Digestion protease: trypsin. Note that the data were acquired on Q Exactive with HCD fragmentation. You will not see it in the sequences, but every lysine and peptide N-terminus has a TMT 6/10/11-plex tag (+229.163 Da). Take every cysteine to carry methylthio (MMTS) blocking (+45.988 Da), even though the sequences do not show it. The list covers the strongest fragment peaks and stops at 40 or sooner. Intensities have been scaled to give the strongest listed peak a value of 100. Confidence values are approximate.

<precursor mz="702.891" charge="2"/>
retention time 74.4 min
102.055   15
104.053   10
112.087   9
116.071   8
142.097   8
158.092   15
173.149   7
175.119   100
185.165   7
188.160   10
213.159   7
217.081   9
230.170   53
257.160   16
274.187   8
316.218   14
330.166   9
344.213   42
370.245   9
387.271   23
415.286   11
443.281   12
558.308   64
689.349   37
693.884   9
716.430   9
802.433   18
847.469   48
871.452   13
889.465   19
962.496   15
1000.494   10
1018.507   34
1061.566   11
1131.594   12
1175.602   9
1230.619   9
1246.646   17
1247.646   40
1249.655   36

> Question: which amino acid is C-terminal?
Arginine, i.e. R.

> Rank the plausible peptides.
NVDMLSELVR (99%)

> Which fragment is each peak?
y1	175.119
b3	558.308
tag ion	230.170
y7	847.469
b1	344.213
b4	689.349
b7	1018.507
y3	387.271
b6	889.465
b5	802.433
y2-NH3	257.160
imm E	102.055
y8	962.496
y1-NH3	158.092
a1	316.218
b6-H2O	871.452
b2	443.281
b8	1131.594
a2	415.286
y9	1061.566
imm M	104.053
b7-H2O	1000.494
imm R-NH3	112.087
parent-H2O 2+	693.884
int. LSE	330.166
int. SE	217.081
y6	716.430
y3-NH3	370.245
y2	274.187
int. LV-CO	185.165
int. LV	213.159

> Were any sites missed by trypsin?
There are none.